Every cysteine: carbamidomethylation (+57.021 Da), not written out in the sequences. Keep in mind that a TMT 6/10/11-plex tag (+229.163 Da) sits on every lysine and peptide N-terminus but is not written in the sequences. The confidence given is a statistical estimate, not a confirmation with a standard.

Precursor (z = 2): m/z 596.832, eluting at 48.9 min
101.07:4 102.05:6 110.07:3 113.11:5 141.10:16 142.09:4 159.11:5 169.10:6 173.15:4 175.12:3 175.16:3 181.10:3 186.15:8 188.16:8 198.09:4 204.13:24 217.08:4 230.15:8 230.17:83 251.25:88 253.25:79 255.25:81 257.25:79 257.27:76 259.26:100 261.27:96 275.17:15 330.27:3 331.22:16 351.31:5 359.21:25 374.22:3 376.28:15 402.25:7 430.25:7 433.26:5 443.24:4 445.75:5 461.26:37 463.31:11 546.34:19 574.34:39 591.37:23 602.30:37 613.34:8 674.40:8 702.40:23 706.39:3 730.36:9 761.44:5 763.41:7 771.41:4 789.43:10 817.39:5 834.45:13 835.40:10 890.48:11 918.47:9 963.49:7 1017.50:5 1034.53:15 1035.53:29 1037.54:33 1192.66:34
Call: EAGDQSK - almost certain
Elemental formula: C44[13C]8H87N11[15N]2O18
Calculated monoisotopic mass: 1191.6501 Da
Bond coverage: 6 of 6
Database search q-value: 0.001
Protein: tRNA (Cytosine34-C5)-methyltransferase (MGAL_10B085052, A0A8B6GT63)
Protein's organism: Mytilus galloprovincialis
Precursor neutral mass: 1191.649 Da
Order not fixed by the main ion series: none
Assignments:
- Q immonium, 101.07
- E immonium, 102.05
- whole tag, 230.17
- a1, 331.22
- b1, 359.21
- y1, 376.28
- a2, 402.25
- b2, 430.25
- y2, 463.31
- y3-NH3, 574.34
- y3, 591.37
- b4, 602.30
- y4, 706.39
- b5, 730.36
- y5, 763.41
- b6, 817.39
- y6, 834.45
- precursor, 1192.66

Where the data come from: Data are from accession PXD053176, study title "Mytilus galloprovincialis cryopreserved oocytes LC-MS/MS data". Sample from Mytilus galloprovincialis. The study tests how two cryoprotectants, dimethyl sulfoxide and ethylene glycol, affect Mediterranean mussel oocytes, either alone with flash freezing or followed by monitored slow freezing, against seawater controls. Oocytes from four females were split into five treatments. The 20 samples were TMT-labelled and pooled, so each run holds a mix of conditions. Sample details: material: oocytes; multiplexed conditions: seawater control, DMSO 1.5 M, ethylene glycol 1.5 M, each cryoprotectant with flash freezing or monitored slow freezing; fraction: 1. The digest was prepared with trypsin. Mass spectrometer: LTQ Orbitrap Elite.